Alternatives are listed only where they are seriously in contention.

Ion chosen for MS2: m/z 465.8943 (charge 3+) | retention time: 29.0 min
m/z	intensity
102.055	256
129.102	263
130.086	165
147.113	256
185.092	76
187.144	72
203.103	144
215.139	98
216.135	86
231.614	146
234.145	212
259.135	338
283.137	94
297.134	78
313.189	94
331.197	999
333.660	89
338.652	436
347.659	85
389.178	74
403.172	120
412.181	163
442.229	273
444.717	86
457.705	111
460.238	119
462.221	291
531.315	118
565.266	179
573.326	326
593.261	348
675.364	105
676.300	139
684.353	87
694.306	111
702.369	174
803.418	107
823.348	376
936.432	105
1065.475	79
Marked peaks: 147.113 is y1 +K, 234.145 is y2 +S, 331.197 is y3 +P, 460.238 is y4 +E, 573.326 is y5 +L, 702.369 is y6 +E, 803.418 is y7 +T, 203.103 is b3++ +[Gln->pyro-Glu]-QHR, 462.221 is b4 +G, 231.614 is b4++, 593.261 is b5 +M, 297.134 is b5++, 694.306 is b6 +T, 347.659 is b6++, 823.348 is b7 +E, 412.181 is b7++, 936.432 is b8 +L, 1065.475 is b9 +E, 129.102 is y1-H2O, 130.086 is y1-NH3, 216.135 is y2-H2O, 313.189 is y3-H2O, 442.229 is y4-H2O, 684.353 is y6-H2O, 676.300 is b6-H2O, 338.652 is b6-H2O++, 403.172 is b7-H2O++, 565.266 is a5, 185.092 is int(PS), 102.055 is imm E
Proposed peptide: [Gln->pyro-Glu]-QHRGMTELEPSK
Match probability: 99%
Matched intensity: 84%
Protein: Zinc transporter ZIP10 (SLC39A10, Q9ULF5)
Taxon: Homo sapiens
Precursor neutral mass: 1394.661 Da

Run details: The sample was obtained from Homo sapiens. Recorded for this sample: strain: U2OS; extract: His10-SUMO-2 conjugate purification (denaturing). Proteolytic enzyme: trypsin. MS2 fragmentation method: HCD.